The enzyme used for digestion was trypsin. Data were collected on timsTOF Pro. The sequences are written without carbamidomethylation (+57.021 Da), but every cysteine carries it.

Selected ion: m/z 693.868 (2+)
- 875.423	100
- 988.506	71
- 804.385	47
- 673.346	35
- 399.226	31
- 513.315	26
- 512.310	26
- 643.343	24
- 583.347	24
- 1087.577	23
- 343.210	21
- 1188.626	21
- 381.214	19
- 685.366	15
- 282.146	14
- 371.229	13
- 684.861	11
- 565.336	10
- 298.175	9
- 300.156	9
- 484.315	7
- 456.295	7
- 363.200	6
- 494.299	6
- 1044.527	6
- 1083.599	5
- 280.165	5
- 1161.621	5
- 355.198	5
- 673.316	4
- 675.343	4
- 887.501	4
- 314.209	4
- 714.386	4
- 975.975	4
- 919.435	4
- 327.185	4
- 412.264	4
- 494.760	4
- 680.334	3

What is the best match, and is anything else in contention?
#1 TPTVIAMCGLPAR 99%

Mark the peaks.
mz,ion
280.165,int(PTV-18)
282.146,b3-18
298.175,int(PTV)
300.156,b3
314.209,int(TVI)
343.210,y3
371.229,a4
381.214,b4-18
399.226,b4
456.295,y4
484.315,a5
494.299,b5-18
494.760,y9^2+
512.310,b5
513.315,y5
565.336,b6-18
583.347,b6
643.343,y12^2+
673.346,y6
684.861,p-18^2+
685.366,p-18^2+ 13C
714.386,b7
804.385,y7
875.423,y8
988.506,y9
1044.527,b10
1087.577,y10
1188.626,y11